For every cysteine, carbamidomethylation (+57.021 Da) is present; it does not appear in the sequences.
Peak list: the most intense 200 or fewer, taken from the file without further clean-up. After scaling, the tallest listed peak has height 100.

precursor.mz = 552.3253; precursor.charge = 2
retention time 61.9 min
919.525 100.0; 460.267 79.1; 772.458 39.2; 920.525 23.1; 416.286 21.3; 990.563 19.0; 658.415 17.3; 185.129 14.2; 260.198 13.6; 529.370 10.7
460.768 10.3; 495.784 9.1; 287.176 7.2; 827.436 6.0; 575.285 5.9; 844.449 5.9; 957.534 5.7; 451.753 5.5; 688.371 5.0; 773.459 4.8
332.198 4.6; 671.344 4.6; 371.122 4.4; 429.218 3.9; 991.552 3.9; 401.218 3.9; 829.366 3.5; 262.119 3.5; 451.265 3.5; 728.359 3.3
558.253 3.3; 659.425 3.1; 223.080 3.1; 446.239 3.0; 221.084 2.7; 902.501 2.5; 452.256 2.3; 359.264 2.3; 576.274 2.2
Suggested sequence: IAFNEIGVLK
How sure: almost certain
Close rivals: none
Formula: C52H86N12O14; Error: -2.4 ppm; Intensity explained: 93%; Bond coverage: 9 of 9; Species: Plasmodium falciparum
What each peak is:
  260.198 y(2)
  359.264 y(3)
  416.286 y(4)
  529.370 y(5)
  658.415 y(6)
  772.458 y(7)
  919.525 y(8)
  460.267 y(8)++
  990.563 y(9)
  495.784 y(9)++
  185.129 b(2)
  332.198 b(3)
  446.239 b(4)
  575.285 b(5)
  688.371 b(6)
  844.449 b(8)
  957.534 b(9)
  902.501 y(8)-NH3
  451.265 y(8)-H2O++
  451.753 y(8)-NH3++
  429.218 b(4)-NH3
  558.253 b(5)-NH3
  671.344 b(6)-NH3
  728.359 b(7)-NH3
  827.436 b(8)-NH3
  262.119 FN internal
  452.256 y(8)-NH3++ isotope
  460.768 y(8)++ isotope
  659.425 y(6) isotope
  773.459 y(7) isotope
  920.525 y(8) isotope

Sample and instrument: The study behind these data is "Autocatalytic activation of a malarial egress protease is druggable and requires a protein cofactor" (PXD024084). The sample is from Plasmodium falciparum 3D7. Sample conditions: material: schizonts (in human erythrocytes); extract: anti-HA immunoprecipitate, SDS-PAGE gel band; fraction: gel band I. The enzyme used for digestion was trypsin. Spectra were recorded on Orbitrap Fusion Lumos using CID fragmentation.